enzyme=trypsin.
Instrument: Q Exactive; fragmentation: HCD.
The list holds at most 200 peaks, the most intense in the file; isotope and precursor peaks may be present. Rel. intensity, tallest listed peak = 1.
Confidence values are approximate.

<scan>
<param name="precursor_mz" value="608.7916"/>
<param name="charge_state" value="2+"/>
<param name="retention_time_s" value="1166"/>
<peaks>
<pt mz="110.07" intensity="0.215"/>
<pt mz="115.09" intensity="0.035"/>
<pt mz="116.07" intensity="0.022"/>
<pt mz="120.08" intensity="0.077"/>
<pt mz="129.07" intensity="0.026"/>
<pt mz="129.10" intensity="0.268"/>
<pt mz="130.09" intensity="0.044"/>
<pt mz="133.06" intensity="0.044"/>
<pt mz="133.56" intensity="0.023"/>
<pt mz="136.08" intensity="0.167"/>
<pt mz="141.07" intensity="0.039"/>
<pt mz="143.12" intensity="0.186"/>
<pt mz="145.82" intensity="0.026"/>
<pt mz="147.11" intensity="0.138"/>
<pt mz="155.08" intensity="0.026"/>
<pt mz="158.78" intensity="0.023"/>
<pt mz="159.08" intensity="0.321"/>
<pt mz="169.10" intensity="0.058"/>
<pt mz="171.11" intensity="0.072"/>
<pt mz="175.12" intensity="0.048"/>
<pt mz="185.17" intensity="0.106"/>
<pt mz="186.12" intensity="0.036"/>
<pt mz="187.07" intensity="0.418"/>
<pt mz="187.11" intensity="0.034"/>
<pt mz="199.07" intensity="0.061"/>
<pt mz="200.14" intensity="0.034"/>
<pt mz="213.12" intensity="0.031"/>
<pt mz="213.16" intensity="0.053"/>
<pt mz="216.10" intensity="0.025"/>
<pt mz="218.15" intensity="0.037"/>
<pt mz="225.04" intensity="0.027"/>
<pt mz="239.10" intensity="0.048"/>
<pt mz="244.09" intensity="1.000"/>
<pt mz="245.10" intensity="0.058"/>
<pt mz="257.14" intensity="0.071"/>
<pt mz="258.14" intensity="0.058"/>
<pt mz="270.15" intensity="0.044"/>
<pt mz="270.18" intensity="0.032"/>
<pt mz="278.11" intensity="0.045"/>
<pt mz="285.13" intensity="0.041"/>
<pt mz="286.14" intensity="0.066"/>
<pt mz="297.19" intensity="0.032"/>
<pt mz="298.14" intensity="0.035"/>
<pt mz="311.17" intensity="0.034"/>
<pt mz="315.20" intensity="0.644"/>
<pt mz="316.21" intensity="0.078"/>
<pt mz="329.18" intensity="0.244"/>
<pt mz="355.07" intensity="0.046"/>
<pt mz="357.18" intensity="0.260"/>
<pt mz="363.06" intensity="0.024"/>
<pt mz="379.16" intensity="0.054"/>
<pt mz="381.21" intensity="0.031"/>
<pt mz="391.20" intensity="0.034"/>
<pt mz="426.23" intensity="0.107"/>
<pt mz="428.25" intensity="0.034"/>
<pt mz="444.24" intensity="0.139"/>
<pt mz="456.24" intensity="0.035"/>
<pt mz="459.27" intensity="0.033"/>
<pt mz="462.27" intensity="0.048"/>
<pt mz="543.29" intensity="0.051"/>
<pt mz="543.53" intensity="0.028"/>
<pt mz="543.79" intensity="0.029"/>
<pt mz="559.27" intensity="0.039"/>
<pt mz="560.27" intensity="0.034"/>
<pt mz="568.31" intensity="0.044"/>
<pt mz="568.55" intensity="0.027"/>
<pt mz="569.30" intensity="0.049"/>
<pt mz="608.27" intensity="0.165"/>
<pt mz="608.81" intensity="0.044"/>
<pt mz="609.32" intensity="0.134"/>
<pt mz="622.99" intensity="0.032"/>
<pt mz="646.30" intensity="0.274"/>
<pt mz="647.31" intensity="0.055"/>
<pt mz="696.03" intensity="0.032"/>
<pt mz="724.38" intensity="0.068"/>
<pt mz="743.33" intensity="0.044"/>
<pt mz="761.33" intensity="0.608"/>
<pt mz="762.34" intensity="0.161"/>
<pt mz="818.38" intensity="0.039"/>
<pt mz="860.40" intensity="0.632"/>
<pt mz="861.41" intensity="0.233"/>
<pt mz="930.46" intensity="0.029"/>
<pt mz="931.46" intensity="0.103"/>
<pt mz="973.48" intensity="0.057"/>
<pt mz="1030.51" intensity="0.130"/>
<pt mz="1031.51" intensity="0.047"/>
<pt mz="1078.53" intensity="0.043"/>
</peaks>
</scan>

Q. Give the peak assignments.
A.
147.11 → y1
218.15 → y2
315.20 → y3
444.24 → y4
559.27 → y5
646.30 → y6
761.33 → y7
860.40 → y8
973.48 → y9
187.07 → b2
244.09 → b3
357.18 → b4
456.24 → b5
129.10 → y1-H2O
130.09 → y1-NH3
200.14 → y2-H2O
297.19 → y3-H2O
426.23 → y4-H2O
743.33 → y7-H2O
159.08 → a2
216.10 → a3
329.18 → a4
129.07 → int(AG)
143.12 → int(GL-CO)
169.10 → int(PA)
171.11 → int(GL)
185.17 → int(LV-CO)
213.16 → int(LV)
270.18 → int(GLV)
298.14 → int(EPA)
245.10 → b3 isotope
316.21 → y3 isotope
647.31 → y6 isotope
762.34 → y7 isotope
861.41 → y8 isotope

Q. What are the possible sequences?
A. DAGLVDSDEPAK
Match probability: 0.99

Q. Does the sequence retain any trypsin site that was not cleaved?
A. No missed cleavages.

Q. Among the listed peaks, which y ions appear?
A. y1, y2, y3, y4, y5, y6, y7, y8 and y9.

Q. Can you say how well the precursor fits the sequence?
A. Calculated m/z: 608.7882; error: +5.5 ppm.